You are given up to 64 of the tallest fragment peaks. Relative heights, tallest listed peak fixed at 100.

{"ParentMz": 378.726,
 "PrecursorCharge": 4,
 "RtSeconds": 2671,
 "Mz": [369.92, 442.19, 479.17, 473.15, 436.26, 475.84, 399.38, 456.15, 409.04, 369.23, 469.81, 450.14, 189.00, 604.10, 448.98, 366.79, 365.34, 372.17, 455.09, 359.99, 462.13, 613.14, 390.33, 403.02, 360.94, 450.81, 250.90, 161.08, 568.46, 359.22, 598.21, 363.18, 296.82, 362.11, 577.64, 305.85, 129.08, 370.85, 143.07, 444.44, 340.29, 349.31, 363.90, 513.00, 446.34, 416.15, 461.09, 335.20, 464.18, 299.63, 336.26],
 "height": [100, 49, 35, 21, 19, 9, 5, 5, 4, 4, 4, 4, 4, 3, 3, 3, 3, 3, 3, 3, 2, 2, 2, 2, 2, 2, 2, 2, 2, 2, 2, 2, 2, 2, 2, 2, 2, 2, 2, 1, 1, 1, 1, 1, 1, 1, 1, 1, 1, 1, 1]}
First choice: STVAEKVPAEKKPK, firm
PTMs: none; Share of listed intensity explained: 28%; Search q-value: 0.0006; Taxon: Pisum sativum
Assigned peaks:
b9^2+ or y12^3+	442.19
y12-18^3+ or y12-17^3+	436.26
y13^3+	475.84
y7^2+	399.38
b2	189.00
y8^2+	448.98
y3	372.17
y11^2+	613.14

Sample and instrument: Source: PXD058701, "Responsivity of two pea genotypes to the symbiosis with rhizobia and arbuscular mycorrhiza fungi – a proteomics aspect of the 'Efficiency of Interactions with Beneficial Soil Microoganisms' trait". The sample analysed here came from Lathyrus oleraceus. The study compares root proteome responses of a highly symbiotically responsive pea genotype (k-8274) and a low-responsive genotype (k-3358) grown in non-sterile soil. Plants were left uninoculated, given mineral nitrogen, inoculated with rhizobia, or co-inoculated with rhizobia and arbuscular mycorrhizal fungi, and roots were harvested after four weeks. This deposit holds only a subset of runs (control and rhizobia plus AMF). Sample conditions: strain: k-3358 (low responsive); material: root; treatment: Rhizobium leguminosarum bv. viciae RCAM 1026 + arbuscular mycorrhizal fungi; time: 4 weeks growth; medium: non-sterile soil. Enzyme used for proteolysis: trypsin. Fragmentation: CID; instrument: LTQ Orbitrap. The fragment scans are low resolution (about ±0.5 m/z).